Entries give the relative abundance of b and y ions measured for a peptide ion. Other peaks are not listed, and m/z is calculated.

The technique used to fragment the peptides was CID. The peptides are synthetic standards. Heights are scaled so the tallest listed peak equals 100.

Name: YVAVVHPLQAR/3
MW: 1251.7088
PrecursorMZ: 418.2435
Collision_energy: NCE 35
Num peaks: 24
175.119 1 y_1
244.153 1 y_4²⁺
246.156 1 y_2
263.139 12 b_2
292.679 5 y_5²⁺
334.176 1 b_3
335.190 2 b_6²⁺
361.209 3 y_6²⁺
374.215 1 y_3
410.743 1 y_7²⁺
433.245 1 b_4
460.277 5 y_8²⁺
487.299 1 y_4
495.796 100 y_9²⁺
504.287 1 b_9²⁺
532.313 1 b_5
539.806 1 b_10²⁺
545.330 6 y_10²⁺
584.352 6 y_5
669.372 1 b_6
721.410 1 y_6
766.425 1 b_7
820.479 1 y_7
990.584 1 y_9

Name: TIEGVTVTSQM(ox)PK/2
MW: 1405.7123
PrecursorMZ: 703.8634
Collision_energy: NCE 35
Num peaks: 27
215.139 3 b_2
244.166 9 y_2
344.182 4 b_3
354.173 1 y_6²⁺
391.201 19 y_3
401.203 5 b_4
454.231 5 y_8²⁺
500.271 18 b_5
519.260 19 y_4
532.276 1 y_10²⁺
596.798 41 y_11²⁺
601.319 10 b_6
606.292 38 y_5
653.340 1 y_12²⁺
700.388 1 b_7
707.339 4 y_6
801.435 10 b_8
806.408 30 y_7
888.467 4 b_9
907.455 100 y_8
1006.524 5 y_9
1016.526 10 b_10
1063.545 20 y_10
1163.561 12 b_11
1192.588 12 y_11
1260.614 1 b_12
1305.672 1 y_12

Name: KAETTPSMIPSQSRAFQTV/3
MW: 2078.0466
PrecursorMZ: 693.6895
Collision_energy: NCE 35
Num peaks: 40
200.139 1 b_2
219.134 6 y_2
266.142 1 b_5²⁺
329.182 4 b_3
347.193 7 y_3
358.185 2 b_7²⁺
361.203 1 y_6²⁺
430.230 3 b_4
480.247 18 b_9²⁺
494.261 8 y_4
512.265 3 y_9²⁺
531.277 5 b_5
560.791 35 y_10²⁺
565.298 7 y_5
572.289 22 b_11²⁺
617.333 26 y_11²⁺
628.330 8 b_6
636.319 12 b_12²⁺
679.835 16 b_13²⁺
715.362 3 b_7
721.399 3 y_6
726.369 2 y_13²⁺
757.885 21 b_14²⁺
774.896 4 y_14²⁺
793.404 38 b_15²⁺
808.431 7 y_7
825.419 5 y_15²⁺
846.403 20 b_8
866.938 77 b_16²⁺
875.943 3 y_16²⁺
930.967 100 b_17²⁺
936.490 3 y_8
940.465 3 y_17²⁺
959.487 35 b_9
981.491 22 b_18²⁺
1023.522 1 y_9
1056.539 1 b_10
1120.575 10 y_10
1143.571 1 b_11
1271.630 1 b_12

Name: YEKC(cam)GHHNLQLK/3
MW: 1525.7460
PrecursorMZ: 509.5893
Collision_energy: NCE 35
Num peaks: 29
147.113 2 y_1
211.108 1 b_3²⁺
251.173 3 y_4²⁺
260.197 2 y_2
293.113 19 b_2
376.724 30 y_6²⁺
388.163 10 b_6²⁺
388.255 10 y_3
421.208 5 b_3
445.254 71 y_7²⁺
456.693 21 b_7²⁺
473.764 30 y_8²⁺
501.340 57 y_4
513.714 1 b_8²⁺
553.780 29 y_9²⁺
570.256 5 b_9²⁺
581.239 9 b_4
615.382 20 y_5
617.827 100 y_10²⁺
634.285 18 b_10²⁺
638.260 31 b_5
682.349 27 y_11²⁺
752.441 9 y_6
775.319 19 b_6
889.500 23 y_7
912.378 2 b_7
946.522 1 y_8
1026.421 1 b_8
1106.552 1 y_9

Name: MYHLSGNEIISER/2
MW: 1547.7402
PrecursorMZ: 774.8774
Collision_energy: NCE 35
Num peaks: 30
295.111 1 b_2
304.162 1 y_2
345.157 1 b_6²⁺
391.194 10 y_3
402.179 1 b_7²⁺
432.170 32 b_3
459.238 1 y_8²⁺
504.278 8 y_4
523.242 1 b_9²⁺
545.254 19 b_4
559.296 1 y_10²⁺
617.362 7 y_5
623.300 1 b_11²⁺
627.826 100 y_11²⁺
632.286 13 b_5
689.308 3 b_6
709.357 9 y_12²⁺
746.404 11 y_6
803.350 4 b_7
860.447 6 y_7
917.469 34 y_8
932.393 7 b_8
1004.501 87 y_9
1045.477 8 b_9
1117.585 40 y_10
1158.561 14 b_10
1245.593 1 b_11
1254.644 4 y_11
1374.636 2 b_12
1417.707 1 y_12

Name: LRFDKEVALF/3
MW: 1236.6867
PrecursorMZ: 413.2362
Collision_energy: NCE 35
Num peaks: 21
166.086 12 y_1
209.134 1 b_3²⁺
266.648 1 b_4²⁺
270.192 1 b_2
279.170 1 y_2
330.695 1 b_5²⁺
350.207 1 y_3
395.216 1 b_6²⁺
417.261 1 b_3
444.751 3 b_7²⁺
480.269 6 b_8²⁺
484.758 1 y_8²⁺
532.288 1 b_4
536.811 100 b_9²⁺
562.809 1 y_9²⁺
578.318 1 y_5
660.383 1 b_5
706.413 1 y_6
789.425 1 b_6
888.494 1 b_7
959.531 1 b_8

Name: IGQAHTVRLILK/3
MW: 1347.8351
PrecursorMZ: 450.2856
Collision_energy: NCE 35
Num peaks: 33
147.113 2 y_1
171.113 3 b_2
187.144 1 y_3²⁺
243.686 1 y_4²⁺
254.137 1 b_5²⁺
260.197 1 y_2
299.171 2 b_3
304.661 1 b_6²⁺
321.737 1 y_5²⁺
354.195 1 b_7²⁺
370.208 1 b_4
371.271 1 y_6²⁺
373.281 1 y_3
421.795 4 y_7²⁺
432.246 2 b_8²⁺
486.365 1 y_4
488.788 4 b_9²⁺
490.324 9 y_8²⁺
507.267 1 b_5
525.843 22 y_9²⁺
545.330 11 b_10²⁺
589.872 33 y_10²⁺
601.872 9 b_11²⁺
608.315 1 b_6
618.383 100 y_11²⁺
642.466 1 y_5
707.383 1 b_7
741.535 1 y_6
842.582 1 y_7
863.485 1 b_8
976.569 1 b_9
979.641 1 y_8
1089.653 1 b_10

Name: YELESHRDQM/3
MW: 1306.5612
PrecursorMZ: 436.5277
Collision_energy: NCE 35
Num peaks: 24
150.058 4 y_1
275.126 42 y_4²⁺
278.117 3 y_2
293.113 23 b_2
343.656 3 y_5²⁺
380.169 7 b_6²⁺
387.172 33 y_6²⁺
393.144 17 y_3
406.197 6 b_3
451.693 5 y_7²⁺
458.220 2 b_7²⁺
508.235 100 y_8²⁺
515.733 4 b_8²⁺
535.240 4 b_4
549.245 4 y_4
572.756 39 y_9²⁺
579.762 13 b_9²⁺
622.272 2 b_5
686.304 1 y_5
759.331 7 b_6
773.336 3 y_6
902.378 1 y_7
1015.463 1 y_8
1030.459 1 b_8

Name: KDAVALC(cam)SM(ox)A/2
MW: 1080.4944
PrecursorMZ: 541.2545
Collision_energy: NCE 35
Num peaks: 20
237.090 5 y_2
244.129 9 b_2
299.682 1 b_6²⁺
315.166 4 b_3
324.122 21 y_3
379.697 1 b_7²⁺
414.235 39 b_4
423.213 1 b_8²⁺
484.153 85 y_4
485.272 51 b_5
496.731 27 b_9²⁺
597.237 34 y_5
598.356 100 b_6
668.274 50 y_6
758.387 35 b_7
767.343 6 y_7
838.380 4 y_8
845.419 8 b_8
953.407 1 y_9
992.454 1 b_9

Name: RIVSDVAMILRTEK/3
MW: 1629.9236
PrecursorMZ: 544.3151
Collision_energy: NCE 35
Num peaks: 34
185.134 7 b_3²⁺
189.105 1 y_3²⁺
267.156 1 y_4²⁺
270.192 3 b_2
276.155 4 y_2
286.164 2 b_5²⁺
323.698 5 y_5²⁺
369.261 7 b_3
371.216 13 b_7²⁺
377.203 6 y_3
380.240 11 y_6²⁺
436.737 8 b_8²⁺
445.760 18 y_7²⁺
456.293 12 b_4
481.279 23 y_8²⁺
530.813 44 y_9²⁺
549.821 2 b_10²⁺
571.320 61 b_5
588.326 7 y_10²⁺
627.871 19 b_11²⁺
646.388 62 y_5
670.388 53 b_6
678.395 9 b_12²⁺
681.376 6 y_12²⁺
737.919 6 y_13²⁺
741.425 74 b_7
742.916 100 b_13²⁺
759.472 44 y_6
872.466 32 b_8
890.513 23 y_7
961.550 9 y_8
985.550 4 b_9
1098.634 1 b_10
1262.677 1 y_11

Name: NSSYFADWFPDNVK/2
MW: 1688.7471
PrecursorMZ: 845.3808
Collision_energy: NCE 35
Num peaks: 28
246.181 1 y_2
289.114 1 b_3
360.224 3 y_3
452.178 2 b_4
453.229 1 y_7²⁺
475.251 2 y_4
546.261 1 y_9²⁺
572.304 100 y_5
599.246 5 b_5
619.796 1 y_10²⁺
670.283 6 b_6
701.327 3 y_11²⁺
719.372 50 y_6
744.843 7 y_12²⁺
785.310 11 b_7
788.359 2 y_13²⁺
905.452 19 y_7
971.389 20 b_8
1020.479 28 y_8
1091.516 29 y_9
1118.458 51 b_9
1215.510 2 b_10
1238.584 32 y_10
1330.537 2 b_11
1401.647 12 y_11
1444.580 3 b_12
1488.679 4 y_12
1543.649 6 b_13

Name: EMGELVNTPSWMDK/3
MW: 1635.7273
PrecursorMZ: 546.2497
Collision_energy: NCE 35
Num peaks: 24
197.094 6 y_3²⁺
261.090 26 b_2
262.140 17 y_2
318.112 5 b_3
382.176 50 y_6²⁺
393.180 18 y_3
432.700 8 y_7²⁺
489.721 70 y_8²⁺
539.255 100 y_9²⁺
560.238 23 b_5
579.260 20 y_4
595.797 91 y_10²⁺
659.307 56 b_6
660.319 31 y_11²⁺
666.292 36 y_5
688.829 63 y_12²⁺
754.350 12 y_13²⁺
763.344 64 y_6
773.350 23 b_7
864.392 8 y_7
874.398 17 b_8
971.450 2 b_9
978.435 9 y_8
1190.587 3 y_10

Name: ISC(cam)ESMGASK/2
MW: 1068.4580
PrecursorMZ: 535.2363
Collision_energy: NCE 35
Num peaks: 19
201.123 14 b_2
234.145 8 y_2
305.182 3 y_3
355.163 1 y_7²⁺
361.154 5 b_3
362.203 12 y_4
435.178 100 y_8²⁺
478.694 26 y_9²⁺
490.197 20 b_4
493.244 9 y_5
577.229 2 b_5
580.276 25 y_6
708.269 5 b_6
709.319 32 y_7
765.291 3 b_7
836.328 8 b_8
869.349 71 y_8
923.360 3 b_9
956.381 35 y_9